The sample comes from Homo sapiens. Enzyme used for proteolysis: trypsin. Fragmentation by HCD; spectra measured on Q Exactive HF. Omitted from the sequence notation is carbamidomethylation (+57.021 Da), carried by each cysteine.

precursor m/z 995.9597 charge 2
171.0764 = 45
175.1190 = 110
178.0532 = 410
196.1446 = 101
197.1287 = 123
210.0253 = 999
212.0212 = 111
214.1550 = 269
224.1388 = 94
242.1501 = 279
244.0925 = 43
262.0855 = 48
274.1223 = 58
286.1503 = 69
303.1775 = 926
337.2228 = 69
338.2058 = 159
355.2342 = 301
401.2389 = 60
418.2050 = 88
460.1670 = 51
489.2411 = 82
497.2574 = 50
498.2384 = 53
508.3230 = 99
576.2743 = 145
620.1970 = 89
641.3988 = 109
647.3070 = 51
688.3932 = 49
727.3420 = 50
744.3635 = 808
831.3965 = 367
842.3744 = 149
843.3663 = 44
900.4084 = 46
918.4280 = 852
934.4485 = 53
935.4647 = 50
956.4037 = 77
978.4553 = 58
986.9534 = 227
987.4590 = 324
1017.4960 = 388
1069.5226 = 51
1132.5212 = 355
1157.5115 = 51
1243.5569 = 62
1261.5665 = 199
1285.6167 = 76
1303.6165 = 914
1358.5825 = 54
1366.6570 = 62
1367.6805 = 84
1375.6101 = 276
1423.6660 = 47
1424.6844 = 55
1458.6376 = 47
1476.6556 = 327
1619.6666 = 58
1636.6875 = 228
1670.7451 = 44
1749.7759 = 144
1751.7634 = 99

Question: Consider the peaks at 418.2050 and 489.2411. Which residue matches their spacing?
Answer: Peak-to-peak difference 71.0361; matches alanine (A), residue mass 71.0371.

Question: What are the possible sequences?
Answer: QLLCTNEDVSSPASADQR [99%]

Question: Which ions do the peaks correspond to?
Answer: 175.1190 -> y1, 214.1550 -> a2, 224.1388 -> b2-18, 242.1501 -> b2, 244.0925 -> internal-NE, 262.0855 -> internal-CT, 274.1223 -> internal-LC, 286.1503 -> y2-17, 303.1775 -> y2, 337.2228 -> b3-18, 338.2058 -> b3-17, 355.2342 -> b3, 418.2050 -> y3, 460.1670 -> internal-TNED, 489.2411 -> y4, 497.2574 -> b4-18, 498.2384 -> b4-17, 576.2743 -> y5, 647.3070 -> y6, 727.3420 -> y7-17, 744.3635 -> y7, 831.3965 -> y8, 842.3744 -> b7-17, 918.4280 -> y9, 986.9534 -> precursor-18^2+, 987.4590 -> precursor-18^2+ M+1, 1017.4960 -> y10, 1132.5212 -> y11, 1243.5569 -> y12-18, 1261.5665 -> y12, 1358.5825 -> y13-17, 1375.6101 -> y13, 1458.6376 -> y14-18, 1476.6556 -> y14, 1619.6666 -> y15-17, 1636.6875 -> y15, 1670.7451 -> b16-18, 1749.7759 -> y16

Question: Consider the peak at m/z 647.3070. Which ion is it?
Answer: m/z 647.3070 = y6; the last 6 residues (ASADQR), charge 1+.

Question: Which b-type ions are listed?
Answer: b2 and b3.

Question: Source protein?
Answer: Sideroflexin-4 (SFXN4, Q6P4A7), residues 67 to 84.